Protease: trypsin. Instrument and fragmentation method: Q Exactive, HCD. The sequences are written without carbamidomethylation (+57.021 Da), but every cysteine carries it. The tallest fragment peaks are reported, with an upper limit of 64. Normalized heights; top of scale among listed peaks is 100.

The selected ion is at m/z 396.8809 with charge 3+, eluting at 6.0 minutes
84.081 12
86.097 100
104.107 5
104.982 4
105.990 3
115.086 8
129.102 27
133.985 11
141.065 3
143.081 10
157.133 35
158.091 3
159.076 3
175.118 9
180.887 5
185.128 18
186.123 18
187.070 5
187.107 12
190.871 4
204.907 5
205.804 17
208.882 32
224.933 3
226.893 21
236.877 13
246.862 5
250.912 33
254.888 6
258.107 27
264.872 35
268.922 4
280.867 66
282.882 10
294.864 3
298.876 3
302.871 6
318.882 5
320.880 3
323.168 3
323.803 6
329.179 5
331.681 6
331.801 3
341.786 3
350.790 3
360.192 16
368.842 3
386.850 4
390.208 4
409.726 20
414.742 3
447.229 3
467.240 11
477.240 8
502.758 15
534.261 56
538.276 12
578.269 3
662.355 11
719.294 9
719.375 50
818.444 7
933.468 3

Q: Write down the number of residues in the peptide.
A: 12 residues.

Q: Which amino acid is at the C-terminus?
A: Arginine (R)

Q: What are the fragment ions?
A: 84.081 imm K-NH3 | 86.097 imm L/I | 115.086 int(AA-CO) | 143.081 int(AA) | 157.133 a2 | 158.091 y1-NH3 | 159.076 int(AD-CO) | 175.118 y1 | 185.128 b2 | 186.123 int(GK) | 187.070 int(AD) | 258.107 int(AAD) | 323.168 y6-NH3^2 | 331.681 y6^2 | 360.192 y7^2 | 390.208 y3 | 409.726 y8^2 | 467.240 y9^2 | 477.240 y4 | 502.758 y10^2 | 534.261 y5 | 538.276 y11^2 | 662.355 y6 | 719.375 y7 | 818.444 y8 | 933.468 y9

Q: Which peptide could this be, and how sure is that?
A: LAADVGKGSSQR, very high, 99%

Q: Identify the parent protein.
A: ADP/ATP translocase 1 (Slc25a4, P48962), residues 141 to 152.

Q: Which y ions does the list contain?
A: y1, y3, y4, y5, y6, y7, y8, y9, y10 and y11.